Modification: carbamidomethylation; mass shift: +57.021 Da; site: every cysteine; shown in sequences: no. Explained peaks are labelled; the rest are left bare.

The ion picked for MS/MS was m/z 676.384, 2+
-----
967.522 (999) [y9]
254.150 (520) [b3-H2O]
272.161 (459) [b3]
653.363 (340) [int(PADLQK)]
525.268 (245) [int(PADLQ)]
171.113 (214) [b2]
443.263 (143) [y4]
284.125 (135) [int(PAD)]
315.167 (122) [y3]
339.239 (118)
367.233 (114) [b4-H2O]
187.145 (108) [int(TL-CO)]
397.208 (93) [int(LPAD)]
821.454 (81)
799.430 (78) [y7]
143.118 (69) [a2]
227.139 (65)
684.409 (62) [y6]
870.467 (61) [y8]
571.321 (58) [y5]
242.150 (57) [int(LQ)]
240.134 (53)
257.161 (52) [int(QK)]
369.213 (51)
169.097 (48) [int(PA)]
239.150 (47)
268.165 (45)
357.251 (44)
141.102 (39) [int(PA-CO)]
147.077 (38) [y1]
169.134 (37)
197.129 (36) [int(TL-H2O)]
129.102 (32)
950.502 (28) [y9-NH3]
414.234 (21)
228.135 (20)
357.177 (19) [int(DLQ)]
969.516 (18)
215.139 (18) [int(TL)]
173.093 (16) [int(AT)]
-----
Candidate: VATLPADLQKPAQ (0.99)
Backbone bonds with an ion: 10 of 12
Order not shown by the fragments: V1-A2, P11-A12

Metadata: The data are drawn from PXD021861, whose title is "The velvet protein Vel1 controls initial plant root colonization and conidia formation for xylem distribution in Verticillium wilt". Origin (species): Verticillium dahliae JR2. Experimental condition: strain: JR2; material: mycelium; medium: potato dextrose medium; time: 72 h growth; extract: GFP-Trap affinity pull-down. Protease: trypsin. MS used: Q Exactive HF. Note that fragments of known charge are reported as if singly charged.